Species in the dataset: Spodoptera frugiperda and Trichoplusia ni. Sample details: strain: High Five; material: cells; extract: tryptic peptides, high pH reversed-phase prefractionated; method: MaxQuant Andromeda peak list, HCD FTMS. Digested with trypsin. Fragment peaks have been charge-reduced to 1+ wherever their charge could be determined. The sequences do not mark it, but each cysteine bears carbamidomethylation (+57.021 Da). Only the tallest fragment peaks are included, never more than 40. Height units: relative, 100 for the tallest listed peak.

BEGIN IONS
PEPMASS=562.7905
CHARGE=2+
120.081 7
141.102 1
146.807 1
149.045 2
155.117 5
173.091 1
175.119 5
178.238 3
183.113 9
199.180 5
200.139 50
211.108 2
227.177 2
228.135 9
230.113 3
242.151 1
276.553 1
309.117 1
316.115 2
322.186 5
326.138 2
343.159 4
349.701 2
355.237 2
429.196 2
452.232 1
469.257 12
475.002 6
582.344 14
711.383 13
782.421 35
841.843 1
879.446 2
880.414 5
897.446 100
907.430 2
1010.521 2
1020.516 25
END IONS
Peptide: NLDAELFFR
How sure: almost certain, 99%
Formula: C52H77N13O15 | Calculated mass: 1123.5662 Da | Error: +0.2 ppm | Matched intensity: 78% | Cleavages seen: 8 of 8 | Source protein: THAP domain-containing protein 1-like (LOC113500126, A0A7E5W7L2) | Observed mass: 1123.566 Da
Assignments:
imm F: 120.081
y1: 175.119
a2: 200.139
b2-NH3: 211.108
b2: 228.135
DAE internal: 316.115
y2: 322.186
b3-NH3: 326.138
b3: 343.159
LDAE internal: 429.196
y3-NH3: 452.232
y3: 469.257
y4: 582.344
y5: 711.383
y6: 782.421
y7-H2O: 879.446
y7-NH3: 880.414
y7: 897.446
y8: 1010.521